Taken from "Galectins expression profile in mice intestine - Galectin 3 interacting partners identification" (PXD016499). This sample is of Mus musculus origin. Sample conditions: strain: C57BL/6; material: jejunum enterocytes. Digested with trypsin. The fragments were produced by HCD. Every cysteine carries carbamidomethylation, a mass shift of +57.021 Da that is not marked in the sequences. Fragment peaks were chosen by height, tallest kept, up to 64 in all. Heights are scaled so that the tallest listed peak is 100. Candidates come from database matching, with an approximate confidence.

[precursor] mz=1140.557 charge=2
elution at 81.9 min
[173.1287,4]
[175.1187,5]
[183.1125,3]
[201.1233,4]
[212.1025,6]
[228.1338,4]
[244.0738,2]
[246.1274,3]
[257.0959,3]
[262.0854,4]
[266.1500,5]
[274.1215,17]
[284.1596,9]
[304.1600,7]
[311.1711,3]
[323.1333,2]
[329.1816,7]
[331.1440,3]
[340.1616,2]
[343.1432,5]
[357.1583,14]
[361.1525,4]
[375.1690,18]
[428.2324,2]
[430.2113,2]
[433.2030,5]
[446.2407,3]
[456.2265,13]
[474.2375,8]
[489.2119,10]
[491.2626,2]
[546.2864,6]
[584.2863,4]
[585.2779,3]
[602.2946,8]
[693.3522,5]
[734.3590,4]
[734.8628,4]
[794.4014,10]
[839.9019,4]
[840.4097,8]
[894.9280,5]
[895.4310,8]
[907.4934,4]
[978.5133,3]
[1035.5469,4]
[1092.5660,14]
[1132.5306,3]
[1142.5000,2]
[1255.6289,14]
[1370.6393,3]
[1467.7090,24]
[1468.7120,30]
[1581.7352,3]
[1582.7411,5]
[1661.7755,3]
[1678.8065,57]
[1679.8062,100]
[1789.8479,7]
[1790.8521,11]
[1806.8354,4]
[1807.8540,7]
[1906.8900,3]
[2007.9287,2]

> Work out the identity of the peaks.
{"y1": 175.1187, "y2": 304.1600, "y3": 433.2030, "y4": 546.2864, "y5": 693.3522, "y6": 794.4014, "y7": 907.4934, "y8": 978.5133, "y9": 1035.5469, "y10": 1092.5660, "y11": 1255.6289, "y13": 1467.7090, "y13^2+": 734.3590, "y14": 1581.7352, "y15": 1678.8065, "y15^2+": 839.9019, "b2": 274.1215, "b3": 375.1690, "b4": 474.2375, "b5": 602.2946, "y15-17": 1661.7755, "y16-17": 1789.8479, "y16-18^2+": 894.9280, "y16-17^2+": 895.4310, "b3-18": 357.1583, "b4-18": 456.2265, "b5-18": 584.2863, "a2": 246.1274, "a4": 446.2407, "int TV-28": 173.1287, "int TV-18": 183.1125, "int TV": 201.1233, "int PN": 212.1025, "int VQ": 228.1338, "int CT-18": 244.0738, "int CT": 262.0854, "int TVQ-18": 311.1711, "int TVQ": 329.1816, "int QPN": 340.1616, "int CTV-18": 343.1432, "int CTV": 361.1525, "int CTVQ": 489.2119, "y13^2+ M+1": 734.8628, "y13 M+1": 1468.7120, "y14 M+1": 1582.7411, "y15 M+1": 1679.8062, "y16-17 M+1": 1790.8521}

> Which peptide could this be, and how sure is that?
ICTVQPNPDYGGAITFLEER
Confidence: 0.99

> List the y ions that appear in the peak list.
y1, y2, y3, y4, y5, y6, y7, y8, y9, y10, y11, y13, y14 and y15.